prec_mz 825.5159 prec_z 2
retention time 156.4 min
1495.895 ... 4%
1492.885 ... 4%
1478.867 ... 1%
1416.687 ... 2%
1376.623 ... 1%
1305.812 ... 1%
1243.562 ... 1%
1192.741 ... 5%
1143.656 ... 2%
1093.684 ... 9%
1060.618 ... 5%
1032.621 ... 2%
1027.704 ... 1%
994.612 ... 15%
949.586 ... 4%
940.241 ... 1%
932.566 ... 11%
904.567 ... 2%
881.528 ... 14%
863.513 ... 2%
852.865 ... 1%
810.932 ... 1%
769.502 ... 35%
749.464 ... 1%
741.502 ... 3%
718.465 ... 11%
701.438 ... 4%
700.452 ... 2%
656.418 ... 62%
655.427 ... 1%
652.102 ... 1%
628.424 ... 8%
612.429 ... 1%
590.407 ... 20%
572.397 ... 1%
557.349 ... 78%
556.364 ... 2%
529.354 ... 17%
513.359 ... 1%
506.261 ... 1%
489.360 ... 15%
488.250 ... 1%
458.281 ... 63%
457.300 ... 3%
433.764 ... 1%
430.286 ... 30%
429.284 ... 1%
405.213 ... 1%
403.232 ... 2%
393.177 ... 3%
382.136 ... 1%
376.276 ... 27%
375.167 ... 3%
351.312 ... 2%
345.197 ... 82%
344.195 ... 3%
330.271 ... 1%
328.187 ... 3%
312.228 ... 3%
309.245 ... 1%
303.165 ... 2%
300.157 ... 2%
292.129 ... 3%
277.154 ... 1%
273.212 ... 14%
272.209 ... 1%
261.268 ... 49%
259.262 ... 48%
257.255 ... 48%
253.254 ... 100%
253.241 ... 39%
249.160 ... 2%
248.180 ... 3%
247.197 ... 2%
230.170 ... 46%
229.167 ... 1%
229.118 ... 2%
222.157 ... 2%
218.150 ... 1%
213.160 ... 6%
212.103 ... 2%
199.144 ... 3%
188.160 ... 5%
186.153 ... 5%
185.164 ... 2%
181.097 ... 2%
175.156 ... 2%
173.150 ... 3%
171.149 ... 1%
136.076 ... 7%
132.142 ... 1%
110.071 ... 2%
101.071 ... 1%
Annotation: y1 (376.276), y2 (489.360), y3 (590.407), y4 (718.465), y5 (881.528), y6 (994.612), y7 (1093.684), y8 (1192.741), b1 (345.197), b2 (458.281), b3 (557.349), b4 (656.418), b5 (769.502), b6 (932.566), b7 (1060.618), y3-H2O (572.397), y4-H2O (700.452), y4-NH3 (701.438), y5-H2O (863.513), b8-H2O (1143.656), a2 (430.286), a3 (529.354), a4 (628.424), a5 (741.502), a6 (904.567), a7 (1032.621), int VV-CO (171.149), int IV-CO (185.164), int VV (199.144), int IV (213.160), int LY-CO (249.160), int LY (277.154), int YQ (292.129), int IVV (312.228), int YQT-H2O (375.167), int YQT (393.177), int LYQ (405.213), int LYQT (506.261), imm. Q (101.071), imm. Y (136.076), tag ion (230.170)
Peptide call: [TMT6plex]-DIVVLYQTLK[TMT6plex] - 0.99
Formula: C72[13C]8H134N14[15N]2O20 | Calculated monoisotopic mass: 1649.0169 Da | Mass error: +0.2 ppm | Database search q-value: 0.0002 | Protein match: 26S proteasome non-ATPase regulatory subunit 8 (MGAL_10B056251, A0A8B6CYZ6) | Taxon: Mytilus galloprovincialis | Measured neutral mass: 1649.017 Da | Residues the ladder does not order: none

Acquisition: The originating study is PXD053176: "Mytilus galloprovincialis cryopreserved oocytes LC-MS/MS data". The sample originates from Mytilus galloprovincialis. Conditions of this sample: material: oocytes; multiplexed conditions: seawater control, DMSO 1.5 M, ethylene glycol 1.5 M, each cryoprotectant with flash freezing or monitored slow freezing; fraction: 7. Digested with trypsin. Acquired on LTQ Orbitrap Elite.